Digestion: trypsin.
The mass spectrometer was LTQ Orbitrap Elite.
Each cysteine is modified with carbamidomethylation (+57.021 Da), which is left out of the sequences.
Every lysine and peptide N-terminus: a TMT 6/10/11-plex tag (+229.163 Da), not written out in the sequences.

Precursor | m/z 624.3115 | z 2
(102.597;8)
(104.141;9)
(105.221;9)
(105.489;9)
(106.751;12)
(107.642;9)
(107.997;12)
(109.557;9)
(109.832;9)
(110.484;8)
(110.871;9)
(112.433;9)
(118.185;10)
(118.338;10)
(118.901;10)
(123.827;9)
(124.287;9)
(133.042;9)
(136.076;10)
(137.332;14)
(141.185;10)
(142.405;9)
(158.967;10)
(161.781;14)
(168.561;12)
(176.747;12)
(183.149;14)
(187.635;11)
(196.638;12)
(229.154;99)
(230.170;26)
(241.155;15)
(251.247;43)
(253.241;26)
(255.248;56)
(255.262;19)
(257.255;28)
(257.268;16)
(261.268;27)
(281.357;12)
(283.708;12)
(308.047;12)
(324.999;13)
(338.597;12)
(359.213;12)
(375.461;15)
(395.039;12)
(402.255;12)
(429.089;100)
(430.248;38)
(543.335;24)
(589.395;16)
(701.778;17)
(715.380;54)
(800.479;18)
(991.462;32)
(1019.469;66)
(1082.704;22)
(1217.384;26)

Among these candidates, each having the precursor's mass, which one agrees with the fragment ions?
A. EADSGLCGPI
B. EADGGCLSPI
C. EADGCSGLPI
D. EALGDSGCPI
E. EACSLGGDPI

Select D (EALGDSGCPI). b and y ions with a match: 4 for A, 4 for B, 4 for C, 6 for D and 4 for E.

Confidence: high, 99%
Fragment annotation: 133.042 = imm(C(cam)), 229.154 = y2+, 230.170 = cleaved tag, 359.213 = b1+, 402.255 = a2+, 430.248 = b2+, 543.335 = b3+, 715.380 = b5+, 1019.469 = b8+